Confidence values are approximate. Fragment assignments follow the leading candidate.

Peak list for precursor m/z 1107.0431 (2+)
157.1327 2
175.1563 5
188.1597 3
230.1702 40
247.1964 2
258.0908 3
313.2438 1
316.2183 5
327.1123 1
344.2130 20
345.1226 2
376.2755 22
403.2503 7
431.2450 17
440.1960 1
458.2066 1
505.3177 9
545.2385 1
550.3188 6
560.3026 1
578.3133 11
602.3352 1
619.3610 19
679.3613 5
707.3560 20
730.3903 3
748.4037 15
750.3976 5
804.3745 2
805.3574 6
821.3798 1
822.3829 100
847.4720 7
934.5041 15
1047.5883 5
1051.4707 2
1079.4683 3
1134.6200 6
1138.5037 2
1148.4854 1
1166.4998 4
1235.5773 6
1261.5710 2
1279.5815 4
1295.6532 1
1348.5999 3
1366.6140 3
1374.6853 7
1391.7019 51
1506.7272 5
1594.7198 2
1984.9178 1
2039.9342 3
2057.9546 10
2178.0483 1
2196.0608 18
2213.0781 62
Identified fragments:
* 376.2755 = y1
* 505.3177 = y2
* 619.3610 = y3
* 748.4037 = y4
* 847.4720 = y5
* 934.5041 = y6
* 1047.5883 = y7
* 1134.6200 = y8
* 1391.7019 = y10
* 1506.7272 = y11
* 344.2130 = b1
* 431.2450 = b2
* 578.3133 = b3
* 707.3560 = b4
* 822.3829 = b5
* 1079.4683 = b7
* 1166.4998 = b8
* 1279.5815 = b9
* 1366.6140 = b10
* 1594.7198 = b12
* 602.3352 = y3-NH3
* 730.3903 = y4-H2O
* 1374.6853 = y10-NH3
* 560.3026 = b3-H2O
* 804.3745 = b5-H2O
* 805.3574 = b5-NH3
* 1148.4854 = b8-H2O
* 1261.5710 = b9-H2O
* 1348.5999 = b10-H2O
* 316.2183 = a1
* 403.2503 = a2
* 550.3188 = a3
* 679.3613 = a4
* 1051.4707 = a7
* 1138.5037 = a8
* 2213.0781 = parent
* 258.0908 = int(PC(cam))
* 327.1123 = int(PC(cam)S-H2O)
* 345.1226 = int(PC(cam)S)
* 458.2066 = int(PC(cam)SL)
* 545.2385 = int(PC(cam)SLS)
* 230.1702 = whole tag
Rank 1: (tmt)-NSFEDPC(cam)SLSVENEK(tmt)
Estimated confidence: 99%
Other possibilities: none in contention
Modifications: a TMT 6/10/11-plex tag on the N-terminus, carbamidomethylation on C7 and a TMT 6/10/11-plex tag on K15 | Molecular formula: C88[13C]8H151N21[15N]2O34S | Mass error: -0.3 ppm | Cleavages seen: 13 of 14 | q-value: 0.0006 | Protein: Mucin-5AC (MUC5AC, P98088) | Location: 611-625 | Protein's organism: Homo sapiens

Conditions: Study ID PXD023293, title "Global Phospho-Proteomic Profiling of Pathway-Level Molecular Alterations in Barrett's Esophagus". Species sampled: Homo sapiens. Recorded for this sample: material: esophageal biopsy; multiplexed: Barrett's esophagus, paired adjacent normal and non-Barrett's control biopsies. Proteins were digested with trypsin. MS used: Q Exactive HF-X. Fragment m/z values are singly charged equivalents where a charge could be assigned, and as recorded otherwise.